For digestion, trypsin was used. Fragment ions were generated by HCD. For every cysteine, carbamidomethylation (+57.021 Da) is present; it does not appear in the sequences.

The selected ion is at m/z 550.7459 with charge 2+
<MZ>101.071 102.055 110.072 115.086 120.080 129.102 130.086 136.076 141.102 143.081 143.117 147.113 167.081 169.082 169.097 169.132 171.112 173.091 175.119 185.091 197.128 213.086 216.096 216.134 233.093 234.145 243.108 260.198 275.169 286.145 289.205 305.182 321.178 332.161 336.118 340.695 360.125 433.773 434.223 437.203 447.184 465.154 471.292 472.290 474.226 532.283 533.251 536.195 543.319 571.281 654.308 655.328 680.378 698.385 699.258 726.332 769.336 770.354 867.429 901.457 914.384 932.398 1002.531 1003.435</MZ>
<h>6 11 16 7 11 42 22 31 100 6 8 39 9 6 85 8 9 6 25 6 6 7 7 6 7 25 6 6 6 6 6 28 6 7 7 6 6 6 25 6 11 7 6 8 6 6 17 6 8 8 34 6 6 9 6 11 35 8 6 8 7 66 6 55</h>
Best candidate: PAYDGYEASK
Reliability: almost certain
Other possibilities: nothing close
Modified residues: none
Elemental formula: C49H69N11O18
Mass error: -4.5 ppm
Share of listed intensity explained: 65%
Bonds covered: 8 of 9
Observed mass: 1099.477 Da
Marked peaks: {"102.055": "E immonium", "129.102": "y1-H2O", "130.086": "y1-NH3", "136.076": "Y immonium", "141.102": "a2", "147.113": "y1", "169.097": "b2", "216.134": "y2-H2O", "234.145": "y2", "305.182": "y3", "332.161": "b3", "336.118": "internal YDG", "434.223": "y4", "447.184": "b4", "654.308": "y6", "769.336": "y7", "914.384": "y8-H2O", "932.398": "y8", "1003.435": "y9"}